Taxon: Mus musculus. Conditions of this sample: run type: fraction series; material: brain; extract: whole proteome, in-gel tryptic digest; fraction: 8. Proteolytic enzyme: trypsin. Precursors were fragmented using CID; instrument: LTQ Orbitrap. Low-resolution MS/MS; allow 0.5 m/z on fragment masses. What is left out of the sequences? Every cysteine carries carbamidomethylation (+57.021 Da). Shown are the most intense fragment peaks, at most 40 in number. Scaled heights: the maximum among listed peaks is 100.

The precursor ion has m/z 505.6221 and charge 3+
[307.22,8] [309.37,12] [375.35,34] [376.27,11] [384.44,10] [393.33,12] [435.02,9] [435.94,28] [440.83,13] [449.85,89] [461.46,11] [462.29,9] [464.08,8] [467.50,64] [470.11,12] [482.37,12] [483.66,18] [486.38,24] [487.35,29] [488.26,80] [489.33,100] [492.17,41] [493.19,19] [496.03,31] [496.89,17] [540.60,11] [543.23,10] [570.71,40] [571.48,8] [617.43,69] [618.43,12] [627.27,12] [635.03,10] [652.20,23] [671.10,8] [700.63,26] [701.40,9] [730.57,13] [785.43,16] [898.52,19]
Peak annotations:
y5 2+	309.37
y3	375.35
y3 13C	376.27
b6-H2O 2+	384.44
b6 2+	393.33
b7-H2O 2+	440.83
b7 2+	449.85
b9 2+	570.71
y5	617.43
y5 13C	618.43
b10 2+	627.27
b11 2+	671.10
y6	730.57
b6	785.43
b7	898.52
Proposed peptide: KREEELLLEISR - 0.98
PTMs: none
Molecular formula: C65H115N19O22
Calculated monoisotopic mass: 1513.8464 Da
Mass error: -1.3 ppm
Explained intensity: 37%
From protein: Choline/ethanolamine kinase (Chkb, O55229)
Protein positions: 333-344
Taxon: Mus musculus
Order not shown by the fragments: K1-L6, L8-E9